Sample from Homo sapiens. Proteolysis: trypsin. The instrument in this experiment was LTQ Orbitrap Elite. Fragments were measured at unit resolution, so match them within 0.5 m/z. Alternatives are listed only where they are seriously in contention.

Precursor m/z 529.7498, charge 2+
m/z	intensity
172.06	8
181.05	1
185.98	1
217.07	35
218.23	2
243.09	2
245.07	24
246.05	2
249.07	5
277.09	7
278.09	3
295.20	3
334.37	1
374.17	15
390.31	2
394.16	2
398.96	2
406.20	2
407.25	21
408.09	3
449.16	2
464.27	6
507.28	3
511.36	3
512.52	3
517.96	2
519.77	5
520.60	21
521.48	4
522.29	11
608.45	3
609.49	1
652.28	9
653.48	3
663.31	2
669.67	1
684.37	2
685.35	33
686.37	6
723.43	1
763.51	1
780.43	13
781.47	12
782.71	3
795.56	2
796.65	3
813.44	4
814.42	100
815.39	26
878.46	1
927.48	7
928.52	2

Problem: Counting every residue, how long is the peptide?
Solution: The peptide is 8 residues long.

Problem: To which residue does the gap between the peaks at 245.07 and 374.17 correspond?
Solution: The distance between the peaks is 129.10, which fits the residue mass of glutamate (E), 129.04.

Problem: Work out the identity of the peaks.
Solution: 407.25 (y_3); 522.29 (y_4); 685.35 (y_5); 814.42 (y_6); 927.48 (y_7); 464.27 (y_7 2+); 245.07 (b_2); 374.17 (b_3); 652.28 (b_5); 217.07 (a_2); 520.60 (precursor-H2O 2+); 408.09 (y_3 isotope); 686.37 (y_5 isotope); 815.39 (y_6 isotope); 928.52 (y_7 isotope)

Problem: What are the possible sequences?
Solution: MIEYDPER(+6.02) (99%)

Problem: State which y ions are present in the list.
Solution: y3, y4, y5, y6 and y7.

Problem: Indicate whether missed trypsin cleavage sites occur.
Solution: No site was missed.

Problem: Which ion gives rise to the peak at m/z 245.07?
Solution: m/z 245.07 is assigned as b_2, that is, the first 2 residues (MI), charge 1+.

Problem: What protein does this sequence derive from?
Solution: H/ACA ribonucleoprotein complex subunit DKC1 (DKC1, O60832), residues 204 to 211.